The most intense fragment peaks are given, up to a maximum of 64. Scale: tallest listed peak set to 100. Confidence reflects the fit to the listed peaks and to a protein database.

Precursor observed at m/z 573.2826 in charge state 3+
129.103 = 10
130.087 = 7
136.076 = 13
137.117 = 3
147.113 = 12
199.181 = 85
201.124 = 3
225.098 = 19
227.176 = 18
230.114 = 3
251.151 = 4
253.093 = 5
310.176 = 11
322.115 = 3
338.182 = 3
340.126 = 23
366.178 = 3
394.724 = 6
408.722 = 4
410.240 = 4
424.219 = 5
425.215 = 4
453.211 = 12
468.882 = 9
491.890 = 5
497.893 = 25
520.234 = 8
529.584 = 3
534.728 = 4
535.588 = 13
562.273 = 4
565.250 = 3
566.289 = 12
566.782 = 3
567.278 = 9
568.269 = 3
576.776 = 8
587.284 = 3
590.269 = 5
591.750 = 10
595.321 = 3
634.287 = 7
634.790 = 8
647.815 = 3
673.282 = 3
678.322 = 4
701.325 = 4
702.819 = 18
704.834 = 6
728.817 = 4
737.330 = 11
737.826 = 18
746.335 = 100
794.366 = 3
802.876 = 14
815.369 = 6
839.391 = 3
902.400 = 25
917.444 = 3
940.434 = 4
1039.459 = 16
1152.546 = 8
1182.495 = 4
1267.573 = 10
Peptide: LISHDIHSNNYNYK
ID confidence: very strong
Mods: none
Molecular formula: C76H112N22O24
Monoisotopic mass: 1716.8220 Da
Mass error: +2.3 ppm
Matched intensity: 87%
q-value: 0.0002
Protein match: 60S ribosomal export protein NMD3 (Nmd3, Q9UB80)
Position in protein: 235-248
Ion assignments: 129.103 y1-H2O+, 130.087 y1-NH3+, 136.076 Imm-Y, 147.113 y1+, 199.181 a2+, 201.124 internal IS, 225.098 internal SH, 227.176 b2+, 251.151 internal IH, 253.093 internal HD, 310.176 y2+, 322.115 internal SHD-H2O, 338.182 internal ISH, 340.126 internal SHD, 366.178 internal HDI, 408.722 b7++, 424.219 y3+, 453.211 internal ISHD, 468.882 y11+++, 497.893 y12+++, 520.234 y8++, 535.588 y13+++, 566.289 b5+, 567.278 p-H2O+++, 576.776 y9++, 587.284 y4+, 634.287 y10++, 634.790 y10++ iso1, 647.815 b11++, 701.325 y5+, 702.819 y11++, 704.834 b12++, 737.330 y12-H2O++, 737.826 y12-NH3++, 746.335 y12++, 794.366 y13-NH3++, 802.876 y13++, 815.369 y6+, 902.400 y7+, 1039.459 y8+, 1152.546 y9+, 1267.573 y10+

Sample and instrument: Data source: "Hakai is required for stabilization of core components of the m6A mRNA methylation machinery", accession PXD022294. In terms of species, the sample is from Drosophila melanogaster. The study asks how the E3 ubiquitin ligase Hakai contributes to the m6A mRNA methyltransferase complex in Drosophila S2R+ cells. Proteome analyses compared Hakai-depleted cells with lacZ dsRNA control cells using SILAC forward and reverse label swaps, and label-free proteomes were acquired for control knockdowns. Recorded for this sample: strain: S2R+; material: cells; silac mix: Hakai knockdown (heavy) vs lacZ control knockdown (light), forward. Proteins were cut into peptides with trypsin. Fragmentation by HCD; spectra measured on Q Exactive Plus.